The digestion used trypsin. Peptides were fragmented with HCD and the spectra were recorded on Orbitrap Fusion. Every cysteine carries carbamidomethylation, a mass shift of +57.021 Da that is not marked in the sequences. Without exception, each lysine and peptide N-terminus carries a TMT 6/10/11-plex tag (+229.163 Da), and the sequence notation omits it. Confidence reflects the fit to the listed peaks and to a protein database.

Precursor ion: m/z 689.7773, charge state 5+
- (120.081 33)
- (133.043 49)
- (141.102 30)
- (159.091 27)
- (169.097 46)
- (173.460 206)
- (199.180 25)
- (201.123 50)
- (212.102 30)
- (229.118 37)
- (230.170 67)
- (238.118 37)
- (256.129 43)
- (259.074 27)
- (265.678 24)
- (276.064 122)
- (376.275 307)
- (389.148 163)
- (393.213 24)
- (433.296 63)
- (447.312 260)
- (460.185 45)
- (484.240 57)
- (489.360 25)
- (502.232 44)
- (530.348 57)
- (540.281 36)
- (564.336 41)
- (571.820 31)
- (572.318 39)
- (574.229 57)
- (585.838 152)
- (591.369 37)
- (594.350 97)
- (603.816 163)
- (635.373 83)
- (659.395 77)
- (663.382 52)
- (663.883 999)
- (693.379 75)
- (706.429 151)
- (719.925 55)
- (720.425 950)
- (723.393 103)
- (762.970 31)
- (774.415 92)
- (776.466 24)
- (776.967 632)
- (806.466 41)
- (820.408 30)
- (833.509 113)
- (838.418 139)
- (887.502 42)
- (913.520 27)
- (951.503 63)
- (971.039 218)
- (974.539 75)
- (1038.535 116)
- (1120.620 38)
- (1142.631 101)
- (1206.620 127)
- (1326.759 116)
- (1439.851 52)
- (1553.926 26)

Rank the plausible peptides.
LGRPTLSSEVGIIICDIANPASLDEM(+15.99)AK
Confidence: very strong

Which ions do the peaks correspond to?
| m/z | ion |
|---|---|
| 133.043 | imm(C(cam)) |
| 141.102 | int(PA-CO) |
| 169.097 | int(PA) |
| 201.123 | int(LS) |
| 212.102 | int(NP) |
| 229.118 | int(EV) |
| 230.170 | tag ion |
| 238.118 | int(PAS-H2O) |
| 256.129 | int(PAS) |
| 276.064 | int(CD) |
| 376.275 | y1 |
| 389.148 | int(ICD) |
| 447.312 | y2 |
| 460.185 | int(CDIA) |
| 484.240 | int(PASLD) |
| 502.232 | int(IICD) |
| 530.348 | y3-CH4SO |
| 571.820 | y9-CH4SO++ |
| 572.318 | y9-CH4SO++ iso1 |
| 585.838 | b9++ |
| 594.350 | y3 |
| 603.816 | y9++ |
| 635.373 | b10++ |
| 659.395 | y4-CH4SO |
| 663.883 | b11++ |
| 720.425 | b12++ |
| 723.393 | y4 |
| 774.415 | y5-CH4SO |
| 776.967 | b13++ |
| 820.408 | y5-H2O |
| 833.509 | b14++ |
| 838.418 | y5 |
| 887.502 | y6-CH4SO |
| 913.520 | b15++ |
| 951.503 | y6 |
| 971.039 | b16++ |
| 974.539 | y7-CH4SO |
| 1038.535 | y7 |
| 1142.631 | y9-CH4SO |
| 1206.620 | y9 |
| 1326.759 | b11 |
| 1439.851 | b12 |

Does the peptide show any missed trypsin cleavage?
Count: 0.

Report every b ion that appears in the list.
b9, b10, b11, b12, b13, b14, b15 and b16.

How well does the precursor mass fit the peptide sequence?
The m/z should be 689.7755 in theory, so the error is +2.7 ppm.